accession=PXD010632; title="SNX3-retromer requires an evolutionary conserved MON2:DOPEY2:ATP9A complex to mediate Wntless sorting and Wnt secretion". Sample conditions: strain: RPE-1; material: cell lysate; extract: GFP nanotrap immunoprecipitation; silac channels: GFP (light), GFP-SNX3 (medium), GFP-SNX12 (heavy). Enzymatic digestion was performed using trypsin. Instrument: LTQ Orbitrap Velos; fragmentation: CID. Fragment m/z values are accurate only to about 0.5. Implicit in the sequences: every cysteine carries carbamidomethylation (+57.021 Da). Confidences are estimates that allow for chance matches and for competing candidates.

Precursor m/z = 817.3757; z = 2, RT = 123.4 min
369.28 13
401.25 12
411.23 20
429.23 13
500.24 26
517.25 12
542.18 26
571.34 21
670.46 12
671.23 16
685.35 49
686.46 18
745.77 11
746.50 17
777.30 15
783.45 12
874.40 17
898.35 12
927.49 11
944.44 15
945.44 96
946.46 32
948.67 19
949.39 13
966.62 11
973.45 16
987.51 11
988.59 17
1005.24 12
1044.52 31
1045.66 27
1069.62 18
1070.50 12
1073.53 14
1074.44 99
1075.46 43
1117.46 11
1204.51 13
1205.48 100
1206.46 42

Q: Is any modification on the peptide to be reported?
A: Yes. To be listed: a heavy SILAC label on R16.

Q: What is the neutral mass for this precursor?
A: 1632.737 Da, where the mass equals 2 times (m/z − 1.00728).

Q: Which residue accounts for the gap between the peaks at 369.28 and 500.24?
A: The peaks are 130.96 apart, matching methionine (M) with residue mass 131.04.

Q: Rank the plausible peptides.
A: {"SGGGGLMEEMNAMLAR(+10)": "99%"}

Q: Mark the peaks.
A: y(3)+ 369.28, a(6)+ 401.25, b(6)-H2O+ 411.23, b(6)+ 429.23, y(4)+ 500.24, b(7)-H2O+ 542.18, y(5)+ 571.34, b(8)-H2O+ 671.23, y(6)+ 685.35, y(6)+ isotope 686.46, y(8)+ 945.44, y(8)+ isotope 946.46, b(10)+ 949.39, y(9)+ 1074.44, y(9)+ isotope 1075.46, b(12)-NH3+ 1117.46, y(10)+ 1205.48, y(10)+ isotope 1206.46

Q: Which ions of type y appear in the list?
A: y3, y4, y5, y6, y8, y9 and y10.

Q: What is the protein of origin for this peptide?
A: Vasodilator-stimulated phosphoprotein (VASP, P50552), residues 258 to 273.

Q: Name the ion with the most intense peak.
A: The identity of the m/z 1205.48 peak is y(10)+: the last 10 residues (MEEMNAMLAR), charge 1+.

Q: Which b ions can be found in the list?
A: b6 and b10.